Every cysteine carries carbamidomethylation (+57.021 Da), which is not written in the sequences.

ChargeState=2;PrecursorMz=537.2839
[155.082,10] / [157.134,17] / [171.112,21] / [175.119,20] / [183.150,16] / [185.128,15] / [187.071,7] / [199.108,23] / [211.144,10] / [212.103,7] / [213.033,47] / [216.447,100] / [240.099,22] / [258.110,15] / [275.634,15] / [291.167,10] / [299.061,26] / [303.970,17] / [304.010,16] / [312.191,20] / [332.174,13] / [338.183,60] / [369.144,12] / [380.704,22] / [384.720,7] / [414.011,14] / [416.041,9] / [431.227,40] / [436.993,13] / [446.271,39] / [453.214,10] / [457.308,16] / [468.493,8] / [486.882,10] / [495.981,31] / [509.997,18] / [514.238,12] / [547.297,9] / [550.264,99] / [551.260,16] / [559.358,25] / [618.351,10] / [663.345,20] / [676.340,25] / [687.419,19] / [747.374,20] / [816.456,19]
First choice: EQEQLSALR
Probability: 99%
PTMs: none; Chemical formula: C44H76N14O17; Monoisotopic mass: 1072.5513 Da; Share of listed intensity explained: 17%; Bonds covered: 5 of 8; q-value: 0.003; Protein: ATPase inhibitor B, mitochondrial (atp5if1b, Q1LYB6); Protein positions: 64-72; Protein's organism: Danio rerio; Observed mass: 1072.553 Da; Residues the ladder does not order: E1-Q2, S6-L8
Ion assignments:
175.119 y1
240.099 b2-H2O
258.110 b2
369.144 b3-H2O
446.271 y4
559.358 y5
687.419 y6
816.456 y7

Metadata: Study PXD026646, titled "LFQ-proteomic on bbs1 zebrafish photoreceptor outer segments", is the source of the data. Taxon: Danio rerio. Experimental condition: material: photoreceptor outer segments (retina); genotype: wild type sibling; time: adult, 5 months; extract: sucrose gradient enriched outer segments. Cleaved with trypsin. Acquired on Q Exactive HF with HCD.